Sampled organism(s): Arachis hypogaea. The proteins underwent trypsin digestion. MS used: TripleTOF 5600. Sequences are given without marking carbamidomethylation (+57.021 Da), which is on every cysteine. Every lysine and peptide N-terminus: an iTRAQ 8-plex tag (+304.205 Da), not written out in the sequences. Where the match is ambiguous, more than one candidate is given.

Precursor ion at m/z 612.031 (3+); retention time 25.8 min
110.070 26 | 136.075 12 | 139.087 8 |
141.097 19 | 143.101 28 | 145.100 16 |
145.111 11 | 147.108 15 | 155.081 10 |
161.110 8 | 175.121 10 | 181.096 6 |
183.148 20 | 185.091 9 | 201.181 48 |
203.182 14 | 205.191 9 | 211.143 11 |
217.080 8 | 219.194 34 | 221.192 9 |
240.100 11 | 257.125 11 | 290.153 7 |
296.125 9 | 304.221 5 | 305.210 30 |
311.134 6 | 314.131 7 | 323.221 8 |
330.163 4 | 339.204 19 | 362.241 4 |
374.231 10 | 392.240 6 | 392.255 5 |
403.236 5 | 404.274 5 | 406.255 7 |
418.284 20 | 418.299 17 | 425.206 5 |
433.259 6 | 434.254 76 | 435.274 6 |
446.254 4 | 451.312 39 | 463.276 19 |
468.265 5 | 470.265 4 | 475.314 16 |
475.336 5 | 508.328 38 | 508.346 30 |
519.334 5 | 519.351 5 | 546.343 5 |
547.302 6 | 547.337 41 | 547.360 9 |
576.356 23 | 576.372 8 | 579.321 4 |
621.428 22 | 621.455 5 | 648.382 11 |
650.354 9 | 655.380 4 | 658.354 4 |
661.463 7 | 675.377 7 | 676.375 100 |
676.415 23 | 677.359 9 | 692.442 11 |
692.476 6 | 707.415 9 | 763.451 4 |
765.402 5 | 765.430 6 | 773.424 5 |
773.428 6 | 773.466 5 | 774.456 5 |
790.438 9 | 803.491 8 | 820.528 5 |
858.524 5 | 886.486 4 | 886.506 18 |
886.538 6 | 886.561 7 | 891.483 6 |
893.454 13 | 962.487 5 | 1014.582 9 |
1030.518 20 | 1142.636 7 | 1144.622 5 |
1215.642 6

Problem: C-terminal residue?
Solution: That is lysine (K).

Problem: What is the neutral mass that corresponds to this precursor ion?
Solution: It is 1833.071 Da, since (m/z − 1.00728) × 3 gives that value.

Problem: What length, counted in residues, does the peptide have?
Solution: Length: 11 residues.

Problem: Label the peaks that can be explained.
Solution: 305.210 (tag ion), 339.204 (internal PLQ), 406.255 (a1), 434.254 (b1), 451.312 (y1), 508.346 (y2), 519.351 (a2), 547.337 (b2), 621.428 (y3), 648.382 (a3), 676.375 (b3), 773.428 (b4), 803.491 (y5-NH3), 820.528 (y5), 858.524 (a5), 886.506 (b5), 1014.582 (b6), 1142.636 (b7)

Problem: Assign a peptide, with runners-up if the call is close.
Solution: EIEPLQQALGK (99%)

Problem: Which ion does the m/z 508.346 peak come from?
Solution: The ion observed at m/z 508.346 is y2. It represents the last 2 residues (GK), charge 1+.